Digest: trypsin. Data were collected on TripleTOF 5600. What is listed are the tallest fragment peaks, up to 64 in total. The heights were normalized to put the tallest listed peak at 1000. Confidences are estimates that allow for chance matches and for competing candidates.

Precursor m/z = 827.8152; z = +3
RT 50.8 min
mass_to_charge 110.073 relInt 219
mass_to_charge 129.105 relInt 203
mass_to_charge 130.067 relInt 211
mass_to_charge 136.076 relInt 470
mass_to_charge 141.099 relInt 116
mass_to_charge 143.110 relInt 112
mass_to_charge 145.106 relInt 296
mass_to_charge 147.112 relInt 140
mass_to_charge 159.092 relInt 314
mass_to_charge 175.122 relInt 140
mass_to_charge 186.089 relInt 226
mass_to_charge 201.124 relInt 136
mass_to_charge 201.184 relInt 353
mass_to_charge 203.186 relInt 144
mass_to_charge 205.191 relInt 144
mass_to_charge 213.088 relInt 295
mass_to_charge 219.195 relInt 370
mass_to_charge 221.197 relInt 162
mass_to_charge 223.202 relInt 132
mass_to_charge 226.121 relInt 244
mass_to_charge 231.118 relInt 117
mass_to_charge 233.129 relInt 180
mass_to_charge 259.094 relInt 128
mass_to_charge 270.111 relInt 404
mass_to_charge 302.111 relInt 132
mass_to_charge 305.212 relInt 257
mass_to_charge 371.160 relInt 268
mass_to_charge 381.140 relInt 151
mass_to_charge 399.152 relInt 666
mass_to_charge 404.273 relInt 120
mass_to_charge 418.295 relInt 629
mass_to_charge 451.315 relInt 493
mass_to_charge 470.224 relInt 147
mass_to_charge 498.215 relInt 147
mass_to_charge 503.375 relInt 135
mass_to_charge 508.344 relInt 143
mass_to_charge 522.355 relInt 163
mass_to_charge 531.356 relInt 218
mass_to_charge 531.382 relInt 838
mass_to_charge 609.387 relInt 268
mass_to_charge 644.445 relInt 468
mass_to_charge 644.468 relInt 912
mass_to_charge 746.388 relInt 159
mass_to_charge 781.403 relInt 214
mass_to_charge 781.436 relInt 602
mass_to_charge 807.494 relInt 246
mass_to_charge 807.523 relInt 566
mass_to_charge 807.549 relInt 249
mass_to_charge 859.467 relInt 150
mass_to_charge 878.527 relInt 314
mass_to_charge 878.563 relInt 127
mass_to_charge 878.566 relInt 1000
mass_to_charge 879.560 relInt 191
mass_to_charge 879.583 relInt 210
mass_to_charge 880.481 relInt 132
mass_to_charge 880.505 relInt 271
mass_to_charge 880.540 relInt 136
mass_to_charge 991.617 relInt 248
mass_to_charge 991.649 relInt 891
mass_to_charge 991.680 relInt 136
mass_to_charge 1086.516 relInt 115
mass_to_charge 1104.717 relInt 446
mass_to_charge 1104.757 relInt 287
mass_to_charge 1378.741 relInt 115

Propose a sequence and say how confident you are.
[iTRAQ8plex]-LLIYAILPDGEVVGDSAK[iTRAQ8plex]
P(correct): 99%

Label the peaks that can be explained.
136.076 immonium Y | 213.088 internal PD | 305.212 intact tag | 399.152 internal PDGE | 418.295 b1+ | 451.315 y1+ | 522.355 y2+ | 531.382 b2+ | 609.387 y3+ | 644.468 b3+ | 781.436 y5+ | 807.523 b4+ | 878.566 b5+ | 880.505 y6+ | 991.649 b6+

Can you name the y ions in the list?
y1, y2, y3, y5 and y6.

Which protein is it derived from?
Alpha-2-macroglobulin (A2M, A0ABI7YCN6), residues 529 to 546.

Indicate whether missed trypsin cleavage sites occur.
Missed sites: 0.

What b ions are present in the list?
b1, b2, b3, b4, b5 and b6.